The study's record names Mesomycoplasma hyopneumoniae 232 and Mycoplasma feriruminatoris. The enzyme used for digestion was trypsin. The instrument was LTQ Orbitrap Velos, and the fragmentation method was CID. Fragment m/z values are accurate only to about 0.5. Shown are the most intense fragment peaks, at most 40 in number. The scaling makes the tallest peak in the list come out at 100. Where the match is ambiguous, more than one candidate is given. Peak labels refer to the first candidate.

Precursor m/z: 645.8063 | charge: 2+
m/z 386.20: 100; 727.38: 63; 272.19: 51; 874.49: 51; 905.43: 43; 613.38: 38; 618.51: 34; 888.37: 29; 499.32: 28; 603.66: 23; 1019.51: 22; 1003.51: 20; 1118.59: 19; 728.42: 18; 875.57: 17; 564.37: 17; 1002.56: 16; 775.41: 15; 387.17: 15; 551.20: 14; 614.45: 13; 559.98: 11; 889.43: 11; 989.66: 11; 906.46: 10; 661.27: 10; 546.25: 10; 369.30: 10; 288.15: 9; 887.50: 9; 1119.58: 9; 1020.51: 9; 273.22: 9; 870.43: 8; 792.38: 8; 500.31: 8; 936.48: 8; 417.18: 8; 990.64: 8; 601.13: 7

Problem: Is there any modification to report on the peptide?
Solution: Modifications to report: none.

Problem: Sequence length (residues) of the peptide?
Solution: Residue count: 11.

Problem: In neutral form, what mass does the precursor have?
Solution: Subtract 1.00728 from the m/z and multiply the result by 2: 1289.598 Da.

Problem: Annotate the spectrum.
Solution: 272.19 y2 +PR; 386.20 y3 +N; 499.32 y4 +I; 613.38 y5 +N; 727.38 y6 +N; 874.49 y7 +F; 1003.51 y8 +E; 1118.59 y9 +D; 559.98 y9²⁺; 288.15 b3 +TAD; 417.18 b4 +E; 564.37 b5 +F; 792.38 b7 +NN; 905.43 b8 +I; 1019.51 b9 +N; 369.30 y3-NH3; 546.25 b5-H2O; 661.27 b6-NH3; 775.41 b7-NH3; 887.50 b8-H2O; 888.37 b8-NH3; 387.17 y3+i; 500.31 y4+i; 614.45 y5+i; 728.42 y6+i; 875.57 y7+i; 889.43 b8-NH3+i; 906.46 b8+i; 1020.51 b9+i; 1119.58 y9+i

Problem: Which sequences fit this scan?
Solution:
1. TADEFNNINPR (very high, 99%)

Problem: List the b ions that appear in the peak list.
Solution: b3, b4, b5, b7, b8 and b9.

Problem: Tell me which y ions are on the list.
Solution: y2, y3, y4, y5, y6, y7, y8 and y9.